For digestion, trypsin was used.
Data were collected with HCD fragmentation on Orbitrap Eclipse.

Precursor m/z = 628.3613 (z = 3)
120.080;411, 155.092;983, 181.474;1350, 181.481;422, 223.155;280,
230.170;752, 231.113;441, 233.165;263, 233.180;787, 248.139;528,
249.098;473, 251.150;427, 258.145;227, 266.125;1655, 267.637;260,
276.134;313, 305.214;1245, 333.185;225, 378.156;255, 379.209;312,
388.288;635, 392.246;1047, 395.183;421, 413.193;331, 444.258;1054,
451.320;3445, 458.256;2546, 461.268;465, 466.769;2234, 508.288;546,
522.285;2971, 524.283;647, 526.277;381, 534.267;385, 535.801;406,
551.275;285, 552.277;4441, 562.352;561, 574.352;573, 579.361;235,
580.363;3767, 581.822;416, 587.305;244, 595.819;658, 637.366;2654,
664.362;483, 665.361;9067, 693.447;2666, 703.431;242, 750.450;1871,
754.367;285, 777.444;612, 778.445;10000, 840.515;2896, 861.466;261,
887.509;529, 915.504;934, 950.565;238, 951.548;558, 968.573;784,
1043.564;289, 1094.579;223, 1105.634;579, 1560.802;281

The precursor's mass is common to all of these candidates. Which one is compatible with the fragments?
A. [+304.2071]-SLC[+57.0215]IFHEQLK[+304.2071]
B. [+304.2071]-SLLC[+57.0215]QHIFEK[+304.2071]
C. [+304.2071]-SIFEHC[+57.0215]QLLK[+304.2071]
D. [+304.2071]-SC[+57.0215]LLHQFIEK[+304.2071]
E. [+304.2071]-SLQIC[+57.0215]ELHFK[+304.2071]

Pick D, [+304.2071]-SC[+57.0215]LLHQFIEK[+304.2071]. Per candidate, the matched b and y ions number 5 for A, 8 for B, 2 for C, 15 for D and 2 for E.

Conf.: 0.99
Interpreted peaks: 451.320 [y1], 580.363 [y2], 693.447 [y3], 840.515 [y4], 968.573 [y5], 1105.634 [y6], 392.246 [b1], 552.277 [b2], 665.361 [b3], 778.445 [b4], 915.504 [b5], 458.256 [b5²⁺], 1043.564 [b6], 522.285 [b6²⁺], 595.819 [b7²⁺], 562.352 [y2-H2O], 950.565 [y5-H2O], 951.548 [y5-NH3], 534.267 [b2-H2O], 587.305 [b7-NH3²⁺], 524.283 [a2], 637.366 [a3], 750.450 [a4], 887.509 [a5], 223.155 [int(LH-CO)], 248.139 [int(QF-CO)], 251.150 [int(LH)], 266.125 [int(HQ)], 276.134 [int(QF)], 379.209 [int(LHQ)], 413.193 [int(HQF)], 526.277 [int(LHQF)], 120.080 [immonium F], 305.214 [tag ion]